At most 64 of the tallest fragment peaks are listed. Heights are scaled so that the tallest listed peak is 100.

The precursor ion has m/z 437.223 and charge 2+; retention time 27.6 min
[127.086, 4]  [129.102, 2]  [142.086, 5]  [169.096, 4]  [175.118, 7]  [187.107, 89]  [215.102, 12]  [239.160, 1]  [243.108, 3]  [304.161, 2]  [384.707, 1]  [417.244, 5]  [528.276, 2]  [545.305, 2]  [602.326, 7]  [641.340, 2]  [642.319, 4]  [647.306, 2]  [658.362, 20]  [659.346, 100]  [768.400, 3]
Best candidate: DVGGQLQ[Deamidated]R, 0.99
Molecular formula: C35H60N12O14; Calculated monoisotopic mass: 872.4352 Da; Intensity explained: 84%; Protein's organism: Homo sapiens; Measured neutral mass: 872.431 Da; Order not shown by the fragments: D1-V2
Assigned peaks: y1 (175.12) | a2 (187.11) | b2 (215.10) | int. GGQ (243.11) | y2 (304.16) | y3 (417.24) | y4-NH3 (528.28) | y4 (545.31) | y5 (602.33) | y6-NH3 (642.32) | y6 (659.35)

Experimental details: The analysed material came from Homo sapiens. Protein digestion was performed with trypsin. Which fragmentation method? HCD.